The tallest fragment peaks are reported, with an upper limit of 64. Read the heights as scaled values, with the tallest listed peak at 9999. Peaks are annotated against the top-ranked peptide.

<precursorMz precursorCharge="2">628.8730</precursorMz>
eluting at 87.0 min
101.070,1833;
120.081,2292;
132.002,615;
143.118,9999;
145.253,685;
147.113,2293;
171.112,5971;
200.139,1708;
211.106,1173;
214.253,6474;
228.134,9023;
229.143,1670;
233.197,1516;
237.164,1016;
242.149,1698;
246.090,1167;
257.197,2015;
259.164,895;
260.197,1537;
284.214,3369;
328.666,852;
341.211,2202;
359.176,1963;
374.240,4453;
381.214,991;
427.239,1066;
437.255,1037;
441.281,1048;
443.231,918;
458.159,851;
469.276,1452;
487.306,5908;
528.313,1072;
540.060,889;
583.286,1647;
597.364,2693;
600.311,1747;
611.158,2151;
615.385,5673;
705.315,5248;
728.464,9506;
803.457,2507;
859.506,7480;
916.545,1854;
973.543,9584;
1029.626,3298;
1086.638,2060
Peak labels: 147.11 y1 +K; 260.20 y2 +I; 374.24 y3 +N; 615.39 y5 +QI; 728.46 y6 +L; 859.51 y7 +M; 973.54 y8 +N; 1086.64 y9 +L; 171.11 b2 +GI; 381.21 b4-NH3; 143.12 a2; 200.14 int LN-CO; 228.13 int LN; 242.15 int LQ; 246.09 int NM; 359.18 int LNM; 469.28 int LQIN; 101.07 imm. Q
Best match: GILNMLQINIK - almost certain
Modified residues: none; Molecular formula: C56H101N15O15S; Bonds covered: 8 of 10; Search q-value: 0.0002; Order not shown by the fragments: G1-I2, Q7-I8

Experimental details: The origin of the sample is Acipenser baerii. Digestion was done with trypsin. Source instrument: Orbitrap Exploris 480.